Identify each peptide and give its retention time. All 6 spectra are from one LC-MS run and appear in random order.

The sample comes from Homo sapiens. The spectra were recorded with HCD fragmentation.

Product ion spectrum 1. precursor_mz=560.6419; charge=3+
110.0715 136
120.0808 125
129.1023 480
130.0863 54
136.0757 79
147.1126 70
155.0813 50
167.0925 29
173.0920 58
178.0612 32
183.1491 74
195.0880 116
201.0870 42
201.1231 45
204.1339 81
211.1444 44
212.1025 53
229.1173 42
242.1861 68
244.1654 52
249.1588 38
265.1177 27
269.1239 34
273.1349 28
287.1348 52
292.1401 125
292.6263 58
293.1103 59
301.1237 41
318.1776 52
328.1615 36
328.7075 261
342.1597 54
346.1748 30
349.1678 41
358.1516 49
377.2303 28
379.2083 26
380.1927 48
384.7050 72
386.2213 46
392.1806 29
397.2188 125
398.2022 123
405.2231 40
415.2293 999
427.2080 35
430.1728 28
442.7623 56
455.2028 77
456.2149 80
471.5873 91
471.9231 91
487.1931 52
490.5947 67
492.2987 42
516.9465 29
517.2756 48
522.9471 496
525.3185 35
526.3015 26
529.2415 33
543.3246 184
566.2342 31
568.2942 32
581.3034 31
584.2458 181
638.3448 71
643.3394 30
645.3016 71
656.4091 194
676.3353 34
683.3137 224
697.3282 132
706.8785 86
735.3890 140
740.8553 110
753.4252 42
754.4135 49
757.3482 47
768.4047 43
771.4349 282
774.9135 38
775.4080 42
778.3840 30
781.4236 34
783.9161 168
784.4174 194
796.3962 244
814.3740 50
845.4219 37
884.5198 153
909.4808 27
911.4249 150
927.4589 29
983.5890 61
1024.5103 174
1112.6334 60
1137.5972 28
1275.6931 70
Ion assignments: y1 147.1126 | y2 204.1339 | y3 318.1776 | y4 415.2293 | y5 543.3246 | y6 656.4091 | y6++ 328.7075 | y7 771.4349 | y7++ 386.2213 | y8 884.5198 | y8++ 442.7623 | y9 983.5890 | y9++ 492.2987 | y10 1112.6334 | y11 1275.6931 | y11++ 638.3448 | y12++ 706.8785 | y12+++ 471.5873 | y13++ 735.3890 | y13+++ 490.5947 | y14++ 783.9161 | y14+++ 522.9471 | b2 211.1444 | b4 405.2231 | b6 697.3282 | b6++ 349.1678 | b7 796.3962 | b8 909.4808 | b9 1024.5103 | b10 1137.5972 | y1-H2O 129.1023 | y1-NH3 130.0863 | y4-H2O 397.2188 | y4-NH3 398.2022 | y5-NH3 526.3015 | y7-H2O 753.4252 | y7-NH3 754.4135 | y14-H2O++ 774.9135 | y14-NH3++ 775.4080 | b7-H2O 778.3840 | a2 183.1491 | a4 377.2303 | a7 768.4047 | internal-PG 155.0813 | internal-GH-CO 167.0925 | internal-GH 195.0880 | internal-EV-CO 201.1231 | internal-PN 212.1025 | internal-EV 229.1173 | internal-LK 242.1861 | internal-YE-CO 265.1177 | internal-PNG 269.1239 | internal-PGH 292.1401 | internal-YE 293.1103 | internal-GHY 358.1516 | internal-YEV 392.1806 | internal-HYE 430.1728 | internal-PGHY 455.2028 | internal-GHYE 487.1931 | internal-HYEV 529.2415 | internal-PGHYE 584.2458 | internal-PGHYEV 683.3137 | Imm-H 110.0715 | Imm-Y 136.0757 | y12+++ iso1 471.9231 | y14++ iso1 784.4174
Match: LPGHYEVLDLKPNGK
Chance of being right: 99%
Next best: nothing close
Eluted at 37.9 min

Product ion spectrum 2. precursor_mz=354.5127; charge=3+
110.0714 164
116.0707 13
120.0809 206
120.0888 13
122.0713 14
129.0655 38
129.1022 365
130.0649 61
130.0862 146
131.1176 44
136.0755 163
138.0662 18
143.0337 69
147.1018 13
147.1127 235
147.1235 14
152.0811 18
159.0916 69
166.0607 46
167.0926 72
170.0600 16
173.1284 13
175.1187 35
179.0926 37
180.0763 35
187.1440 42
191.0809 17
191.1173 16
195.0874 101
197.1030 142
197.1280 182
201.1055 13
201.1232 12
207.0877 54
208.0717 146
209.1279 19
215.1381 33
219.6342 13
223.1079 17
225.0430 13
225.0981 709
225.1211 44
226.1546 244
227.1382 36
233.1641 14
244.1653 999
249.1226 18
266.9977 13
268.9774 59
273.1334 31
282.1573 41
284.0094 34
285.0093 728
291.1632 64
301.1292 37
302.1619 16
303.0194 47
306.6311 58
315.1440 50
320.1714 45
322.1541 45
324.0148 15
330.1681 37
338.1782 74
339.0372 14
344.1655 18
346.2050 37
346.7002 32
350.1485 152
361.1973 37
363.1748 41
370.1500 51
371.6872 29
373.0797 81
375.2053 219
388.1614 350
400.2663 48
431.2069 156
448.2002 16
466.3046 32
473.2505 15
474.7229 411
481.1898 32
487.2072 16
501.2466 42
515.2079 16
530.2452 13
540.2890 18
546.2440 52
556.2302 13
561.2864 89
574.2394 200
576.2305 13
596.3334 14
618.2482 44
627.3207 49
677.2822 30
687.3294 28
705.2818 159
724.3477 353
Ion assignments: y1 147.1127 | y2 244.1653 | y3 375.2053 | y4 561.2864 | y5 724.3477 | y6++ 431.2069 | y7++ 474.7229 | b2 201.1232 | b3 338.1782 | b4 501.2466 | b5 687.3294 | b5++ 344.1655 | y1-H2O 129.1022 | y1-NH3 130.0862 | y2-H2O 226.1546 | y2-NH3 227.1382 | b3-H2O 320.1714 | a2 173.1284 | a4 473.2505 | internal-SHY-H2O 370.1500 | internal-SHY 388.1614 | internal-YWM 481.1898 | internal-HYW 487.2072 | internal-SHYW 574.2394 | internal-HYWM 618.2482 | Imm-H 110.0714 | Imm-Y 136.0755 | Imm-W 159.0916
Match: LSHYWMPK
Chance of being right: 99%
Next best: nothing close
Eluted at 35.1 min

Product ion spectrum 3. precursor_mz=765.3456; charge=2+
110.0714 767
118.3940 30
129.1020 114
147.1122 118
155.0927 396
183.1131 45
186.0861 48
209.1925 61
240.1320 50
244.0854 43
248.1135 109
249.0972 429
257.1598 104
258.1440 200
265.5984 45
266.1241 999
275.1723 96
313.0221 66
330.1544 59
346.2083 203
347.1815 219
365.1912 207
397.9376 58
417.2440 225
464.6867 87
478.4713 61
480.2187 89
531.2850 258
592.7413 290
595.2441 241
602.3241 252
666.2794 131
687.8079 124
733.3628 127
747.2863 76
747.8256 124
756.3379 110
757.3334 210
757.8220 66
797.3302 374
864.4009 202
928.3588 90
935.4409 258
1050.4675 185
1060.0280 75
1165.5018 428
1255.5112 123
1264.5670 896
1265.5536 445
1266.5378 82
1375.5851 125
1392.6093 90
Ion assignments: y1 147.1122 | y2 275.1723 | y3 346.2083 | y4 417.2440 | y5 531.2850 | y6 602.3241 | y7 733.3628 | y8 864.4009 | y9 935.4409 | y10 1050.4675 | y11 1165.5018 | y12 1264.5670 | y13 1392.6093 | b2 266.1241 | b3 365.1912 | b4 480.2187 | b5 595.2441 | b6 666.2794 | b7 797.3302 | b8 928.3588 | b8++ 464.6867 | b11++ 592.7413 | b12 1255.5112 | y1-H2O 129.1020 | y2-H2O 257.1598 | y2-NH3 258.1440 | y13-NH3 1375.5851 | y13-H2O++ 687.8079 | b2-H2O 248.1135 | b2-NH3 249.0972 | b3-H2O 347.1815 | prec-H2O++ 756.3379 | internal-AN 186.0861 | Imm-H 110.0714
Match: HQVDDAMMANAAQK
Chance of being right: 99%
Next best: nothing close
Eluted at 28.5 min

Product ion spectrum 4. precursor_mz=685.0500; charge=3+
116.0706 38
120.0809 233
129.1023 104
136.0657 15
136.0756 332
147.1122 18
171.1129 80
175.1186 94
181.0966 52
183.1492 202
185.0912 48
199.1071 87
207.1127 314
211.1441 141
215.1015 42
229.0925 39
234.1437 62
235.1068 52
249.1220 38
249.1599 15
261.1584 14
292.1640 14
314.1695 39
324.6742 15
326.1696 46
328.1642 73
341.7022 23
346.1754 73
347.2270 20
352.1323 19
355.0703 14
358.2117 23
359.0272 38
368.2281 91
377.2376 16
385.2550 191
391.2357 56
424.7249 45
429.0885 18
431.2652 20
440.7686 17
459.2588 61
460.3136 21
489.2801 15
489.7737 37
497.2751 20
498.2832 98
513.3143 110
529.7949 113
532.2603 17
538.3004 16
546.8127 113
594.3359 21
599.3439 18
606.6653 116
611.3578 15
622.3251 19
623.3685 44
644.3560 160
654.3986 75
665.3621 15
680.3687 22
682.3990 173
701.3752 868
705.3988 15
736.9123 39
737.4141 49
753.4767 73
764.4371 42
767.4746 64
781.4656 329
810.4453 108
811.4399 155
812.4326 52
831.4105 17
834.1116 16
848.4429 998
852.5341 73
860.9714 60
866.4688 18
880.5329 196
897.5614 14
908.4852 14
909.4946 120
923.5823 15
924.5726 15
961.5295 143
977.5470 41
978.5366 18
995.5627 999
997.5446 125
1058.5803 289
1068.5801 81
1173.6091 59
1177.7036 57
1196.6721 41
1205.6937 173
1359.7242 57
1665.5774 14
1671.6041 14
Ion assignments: y1 175.1186 | y3 385.2550 | y4 513.3143 | y5 644.3560 | y6 701.3752 | y7 848.4429 | y7++ 424.7249 | y8 961.5295 | y9 1058.5803 | y9++ 529.7949 | y10 1173.6091 | b8++ 440.7686 | b9++ 498.2832 | b11 1205.6937 | b13++ 705.3988 | y3-NH3 368.2281 | y5-NH3++ 314.1695 | y7-NH3 831.4105 | b6-NH3 665.3621 | b9-H2O 977.5470 | b11-H2O++ 594.3359 | internal-DPL 326.1696 | internal-PLF 358.2117 | Imm-F 120.0809
Match: GFHRLAVVDPLFGMQPIR
Chance of being right: 90%
Next best: nothing close
Eluted at 55.9 min

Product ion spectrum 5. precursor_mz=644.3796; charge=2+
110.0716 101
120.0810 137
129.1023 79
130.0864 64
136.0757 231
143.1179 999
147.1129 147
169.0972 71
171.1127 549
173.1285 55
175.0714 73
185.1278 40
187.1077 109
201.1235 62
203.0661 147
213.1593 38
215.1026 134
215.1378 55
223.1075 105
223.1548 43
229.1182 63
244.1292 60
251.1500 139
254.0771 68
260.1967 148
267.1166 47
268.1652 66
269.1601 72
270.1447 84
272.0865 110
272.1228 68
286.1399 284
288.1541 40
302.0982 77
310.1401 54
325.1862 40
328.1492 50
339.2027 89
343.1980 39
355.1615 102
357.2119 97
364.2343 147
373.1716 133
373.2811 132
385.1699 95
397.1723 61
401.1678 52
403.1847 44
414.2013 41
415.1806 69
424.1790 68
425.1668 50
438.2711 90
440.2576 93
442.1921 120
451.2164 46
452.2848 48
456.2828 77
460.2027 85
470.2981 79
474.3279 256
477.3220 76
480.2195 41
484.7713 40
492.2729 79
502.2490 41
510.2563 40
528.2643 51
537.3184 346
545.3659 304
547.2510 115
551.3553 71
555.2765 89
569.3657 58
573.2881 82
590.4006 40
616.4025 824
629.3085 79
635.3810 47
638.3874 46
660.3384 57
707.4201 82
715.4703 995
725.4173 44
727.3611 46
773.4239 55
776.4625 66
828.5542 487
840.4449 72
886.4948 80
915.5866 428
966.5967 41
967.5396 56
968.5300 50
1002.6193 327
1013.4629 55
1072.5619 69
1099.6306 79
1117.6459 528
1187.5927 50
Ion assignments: y1 147.1129 | y2 260.1967 | y3 373.2811 | y4 474.3279 | y5 545.3659 | y6 616.4025 | y7 715.4703 | y8 828.5542 | y9 915.5866 | y10 1002.6193 | y11 1117.6459 | b2 171.1127 | b3 286.1399 | b4 373.1716 | b5 460.2027 | b6 573.2881 | y1-H2O 129.1023 | y1-NH3 130.0864 | y11-H2O 1099.6306 | b4-H2O 355.1615 | b5-H2O 442.1921 | b6-H2O 555.2765 | a2 143.1179 | internal-SL-CO 173.1285 | internal-SS 175.0714 | internal-SL 201.1235 | internal-DS 203.0661 | internal-LV 213.1593 | internal-TL 215.1378 | internal-LD 229.1182 | internal-AAT 244.1292 | internal-SSL-H2O 270.1447 | internal-SSL 288.1541 | internal-VAAT 343.1980 | internal-AATL 357.2119 | internal-LDSS 403.1847
Match: GLDSSLVAATLLK
Chance of being right: 99%
Next best: nothing close
Eluted at 52.0 min

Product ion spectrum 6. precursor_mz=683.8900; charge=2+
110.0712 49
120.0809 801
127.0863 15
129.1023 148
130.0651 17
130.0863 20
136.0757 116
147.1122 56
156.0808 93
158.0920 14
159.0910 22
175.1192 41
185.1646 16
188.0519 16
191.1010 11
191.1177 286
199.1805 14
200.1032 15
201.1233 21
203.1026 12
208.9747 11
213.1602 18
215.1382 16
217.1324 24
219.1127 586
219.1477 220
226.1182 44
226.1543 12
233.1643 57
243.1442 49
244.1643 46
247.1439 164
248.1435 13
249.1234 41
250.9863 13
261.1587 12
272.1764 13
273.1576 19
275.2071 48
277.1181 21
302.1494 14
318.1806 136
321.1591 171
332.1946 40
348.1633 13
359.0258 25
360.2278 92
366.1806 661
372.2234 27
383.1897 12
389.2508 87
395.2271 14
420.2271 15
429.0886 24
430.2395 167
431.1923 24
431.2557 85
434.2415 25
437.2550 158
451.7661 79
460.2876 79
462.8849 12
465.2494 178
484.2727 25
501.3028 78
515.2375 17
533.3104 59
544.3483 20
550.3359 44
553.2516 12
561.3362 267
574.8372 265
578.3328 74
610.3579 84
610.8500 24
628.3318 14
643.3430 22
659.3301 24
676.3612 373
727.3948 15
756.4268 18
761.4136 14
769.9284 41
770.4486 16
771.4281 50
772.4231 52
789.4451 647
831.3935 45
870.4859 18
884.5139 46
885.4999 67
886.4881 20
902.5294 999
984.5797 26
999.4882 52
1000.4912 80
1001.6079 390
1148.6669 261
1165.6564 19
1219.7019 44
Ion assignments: y1 147.1122 | y2 275.2071 | y3 389.2508 | y4 460.2876 | y5 561.3362 | y6 676.3612 | y7 789.4451 | y7++ 395.2271 | y8 902.5294 | y8++ 451.7661 | y9++ 501.3028 | y10 1148.6669 | y10++ 574.8372 | y11 1219.7019 | y11++ 610.3579 | b2 219.1127 | b3 366.1806 | b4 465.2494 | b5 578.3328 | y1-H2O 129.1023 | y1-NH3 130.0863 | y3-NH3 372.2234 | y6-NH3 659.3301 | y7-H2O 771.4281 | y7-NH3 772.4231 | y8-H2O 884.5139 | y8-NH3 885.4999 | y9-NH3 984.5797 | a2 191.1177 | a4 437.2550 | a5 550.3359 | internal-VL-CO 185.1646 | internal-VL 213.1602 | internal-FV-CO 219.1477 | internal-NK 243.1442 | internal-FV 247.1439 | internal-AFV 318.1806 | internal-FVL 360.2278 | Imm-F 120.0809
Match: FAFVLLDTANKK
Chance of being right: 99%
Next best: nothing close
Eluted at 54.8 min